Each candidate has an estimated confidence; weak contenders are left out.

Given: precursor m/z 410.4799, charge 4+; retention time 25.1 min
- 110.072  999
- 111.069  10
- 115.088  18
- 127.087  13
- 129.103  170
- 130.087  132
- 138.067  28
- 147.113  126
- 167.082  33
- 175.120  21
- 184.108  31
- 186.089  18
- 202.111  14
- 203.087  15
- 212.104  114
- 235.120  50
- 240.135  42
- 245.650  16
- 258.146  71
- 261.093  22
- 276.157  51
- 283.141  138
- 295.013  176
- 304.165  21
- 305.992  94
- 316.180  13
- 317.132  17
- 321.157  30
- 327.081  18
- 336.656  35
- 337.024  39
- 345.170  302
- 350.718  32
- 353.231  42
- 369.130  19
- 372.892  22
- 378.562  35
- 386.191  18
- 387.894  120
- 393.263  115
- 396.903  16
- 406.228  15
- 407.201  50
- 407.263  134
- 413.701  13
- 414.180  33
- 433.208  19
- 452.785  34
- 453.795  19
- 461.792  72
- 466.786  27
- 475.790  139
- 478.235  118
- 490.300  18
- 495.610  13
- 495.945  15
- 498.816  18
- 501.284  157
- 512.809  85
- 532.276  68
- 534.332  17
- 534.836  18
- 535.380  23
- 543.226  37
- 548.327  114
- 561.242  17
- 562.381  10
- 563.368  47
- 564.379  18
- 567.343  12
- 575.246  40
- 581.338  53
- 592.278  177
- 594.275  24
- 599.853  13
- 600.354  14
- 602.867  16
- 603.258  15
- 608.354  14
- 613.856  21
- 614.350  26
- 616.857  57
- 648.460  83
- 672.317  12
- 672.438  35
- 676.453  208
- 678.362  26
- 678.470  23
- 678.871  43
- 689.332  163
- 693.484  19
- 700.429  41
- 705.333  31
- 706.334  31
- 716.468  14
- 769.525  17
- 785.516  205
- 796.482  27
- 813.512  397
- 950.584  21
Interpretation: HPVRPIIHPNAMEK
Confidence: 0.99
PTMs: none | Molecular formula: C73H119N23O18S | Precursor error: +4.9 ppm | Explained intensity: 72% | Backbone bonds with an ion: 11 of 13 | Protein's organism: Homo sapiens | Precursor neutral mass: 1637.890 Da | Order not fixed by the main ion series: V3-R4, P5-I6
Ion assignments: 110.072: H immonium, 129.103: y1-H2O, 130.087: y1-NH3, 147.113: y1, 184.108: int(PN-CO), 186.089: int(NA), 203.087: int(AM), 212.104: int(PN), 235.120: b2, 245.650: b4^2, 258.146: y2-H2O, 261.093: int(ME), 276.157: y2, 283.141: int(PNA), 316.180: b3-H2O, 317.132: int(NAM), 336.656: y6-NH3^2, 345.170: y6^2, 350.718: b6^2, 353.231: int(PVR), 387.894: b10^3, 407.201: y3, 407.263: b7^2, 413.701: y7^2, 414.180: int(PNAM), 466.786: b8-H2O^2, 475.790: b8^2, 478.235: y4, 501.284: y13^3, 543.226: int(PNAME), 563.368: int(PVRPI), 575.246: y5-NH3, 581.338: b10^2, 592.278: y5, 616.857: b11^2, 672.438: a6, 676.453: int(PVRPII), 689.332: y6, 700.429: b6, 785.516: a7, 796.482: b7-NH3, 813.512: b7

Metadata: Derived from Homo sapiens. Digestion was done with trypsin. The fragmentation method was HCD.